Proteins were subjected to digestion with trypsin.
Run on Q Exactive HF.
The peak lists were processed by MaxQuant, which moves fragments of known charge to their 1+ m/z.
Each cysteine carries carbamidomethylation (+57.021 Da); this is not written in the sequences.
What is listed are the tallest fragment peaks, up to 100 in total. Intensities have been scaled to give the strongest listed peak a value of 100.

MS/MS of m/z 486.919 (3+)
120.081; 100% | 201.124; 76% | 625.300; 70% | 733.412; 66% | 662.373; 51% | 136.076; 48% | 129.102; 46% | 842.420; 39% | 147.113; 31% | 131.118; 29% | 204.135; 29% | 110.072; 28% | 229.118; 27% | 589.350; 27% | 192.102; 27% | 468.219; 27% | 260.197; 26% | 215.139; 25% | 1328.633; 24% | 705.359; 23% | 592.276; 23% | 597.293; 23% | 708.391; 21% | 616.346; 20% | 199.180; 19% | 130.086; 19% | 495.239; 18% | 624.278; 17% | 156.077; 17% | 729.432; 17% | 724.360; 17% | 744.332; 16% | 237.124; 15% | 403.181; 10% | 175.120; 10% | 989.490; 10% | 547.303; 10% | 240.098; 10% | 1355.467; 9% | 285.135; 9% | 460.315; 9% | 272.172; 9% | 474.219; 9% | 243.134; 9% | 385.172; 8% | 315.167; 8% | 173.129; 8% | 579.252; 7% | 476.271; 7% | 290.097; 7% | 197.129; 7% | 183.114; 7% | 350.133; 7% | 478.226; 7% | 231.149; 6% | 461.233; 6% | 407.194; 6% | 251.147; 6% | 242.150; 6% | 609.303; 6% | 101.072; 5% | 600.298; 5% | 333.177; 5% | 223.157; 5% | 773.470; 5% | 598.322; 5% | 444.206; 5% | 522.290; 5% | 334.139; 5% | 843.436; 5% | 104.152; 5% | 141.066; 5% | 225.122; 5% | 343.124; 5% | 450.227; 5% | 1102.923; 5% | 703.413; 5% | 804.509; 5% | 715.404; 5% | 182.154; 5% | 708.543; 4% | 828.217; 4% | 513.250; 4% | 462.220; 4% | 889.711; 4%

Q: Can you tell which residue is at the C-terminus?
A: Residue: lysine (K).

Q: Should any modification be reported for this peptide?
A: No, there is none to report.

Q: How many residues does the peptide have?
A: Number of residues: 12.

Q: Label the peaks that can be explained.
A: 147.113 -> y1 | 204.135 -> y2 | 333.177 -> y3 | 461.233 -> y4 | 592.276 -> y5 | 705.359 -> y6 | 842.420 -> y7 | 989.490 -> y8 | 609.303 -> y10(2+) | 242.150 -> b2 | 129.102 -> y1-18 | 130.086 -> y1-17 | 315.167 -> y3-18 | 444.206 -> y4-17 | 1328.633 -> y11-17 | 225.122 -> b2-17 | 600.298 -> b5-17 | 513.250 -> int(EVFH) | 101.072 -> imm Q | 110.072 -> imm H | 120.081 -> imm F

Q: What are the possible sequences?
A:
1. LQEVFHLMQEGK 0.99

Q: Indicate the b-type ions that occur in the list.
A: b2.

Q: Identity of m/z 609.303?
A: It is y10(2+) at m/z 609.303: the last 10 residues (EVFHLMQEGK), charge 2+.